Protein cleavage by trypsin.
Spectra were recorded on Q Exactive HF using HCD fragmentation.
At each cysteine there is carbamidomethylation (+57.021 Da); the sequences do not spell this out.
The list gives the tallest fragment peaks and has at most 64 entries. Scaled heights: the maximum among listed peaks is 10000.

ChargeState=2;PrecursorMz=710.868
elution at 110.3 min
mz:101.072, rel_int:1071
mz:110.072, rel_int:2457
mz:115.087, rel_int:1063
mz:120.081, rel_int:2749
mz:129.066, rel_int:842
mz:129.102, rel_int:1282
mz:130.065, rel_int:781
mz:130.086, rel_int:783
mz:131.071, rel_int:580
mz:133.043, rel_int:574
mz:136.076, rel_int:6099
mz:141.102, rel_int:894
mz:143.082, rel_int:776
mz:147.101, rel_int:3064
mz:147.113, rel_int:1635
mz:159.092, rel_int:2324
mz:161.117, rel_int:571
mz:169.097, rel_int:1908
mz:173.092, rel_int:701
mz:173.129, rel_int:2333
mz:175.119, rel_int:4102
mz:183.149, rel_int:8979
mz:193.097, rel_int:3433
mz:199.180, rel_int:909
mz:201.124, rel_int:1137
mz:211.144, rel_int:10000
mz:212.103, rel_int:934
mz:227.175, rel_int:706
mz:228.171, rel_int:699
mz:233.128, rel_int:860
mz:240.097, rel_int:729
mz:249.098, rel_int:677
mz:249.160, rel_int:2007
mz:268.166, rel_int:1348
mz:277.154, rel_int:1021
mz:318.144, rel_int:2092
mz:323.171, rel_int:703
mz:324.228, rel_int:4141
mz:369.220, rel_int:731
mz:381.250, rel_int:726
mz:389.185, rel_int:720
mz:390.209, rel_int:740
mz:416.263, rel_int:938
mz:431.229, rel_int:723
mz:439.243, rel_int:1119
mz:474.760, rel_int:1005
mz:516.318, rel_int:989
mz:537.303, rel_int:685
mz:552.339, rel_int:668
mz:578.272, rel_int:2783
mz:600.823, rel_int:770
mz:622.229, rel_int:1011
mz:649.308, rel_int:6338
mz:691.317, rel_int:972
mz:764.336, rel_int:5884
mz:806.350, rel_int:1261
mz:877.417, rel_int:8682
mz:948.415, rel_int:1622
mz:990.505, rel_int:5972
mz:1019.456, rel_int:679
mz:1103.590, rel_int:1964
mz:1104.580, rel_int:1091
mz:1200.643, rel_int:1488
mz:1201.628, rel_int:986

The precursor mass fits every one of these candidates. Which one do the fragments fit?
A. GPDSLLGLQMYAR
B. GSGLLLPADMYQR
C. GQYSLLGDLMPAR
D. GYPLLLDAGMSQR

D, GYPLLLDAGMSQR.

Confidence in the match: confident, 99%
Peak assignments:
m/z 101.07: imm. Q
m/z 129.07: int(AG)
m/z 136.08: imm. Y
m/z 175.12: y1
m/z 183.15: int(PL-28)
m/z 193.10: a2
m/z 199.18: int(LL-28)
m/z 211.14: int(PL)
m/z 227.18: int(LL)
m/z 318.14: b3
m/z 324.23: int(PLL)
m/z 390.21: y3
m/z 431.23: b4
m/z 552.34: int(PLLLD)
m/z 578.27: y5
m/z 600.82: y11^2
m/z 649.31: y6
m/z 764.34: y7
m/z 877.42: y8
m/z 990.51: y9
m/z 1103.59: y10
m/z 1200.64: y11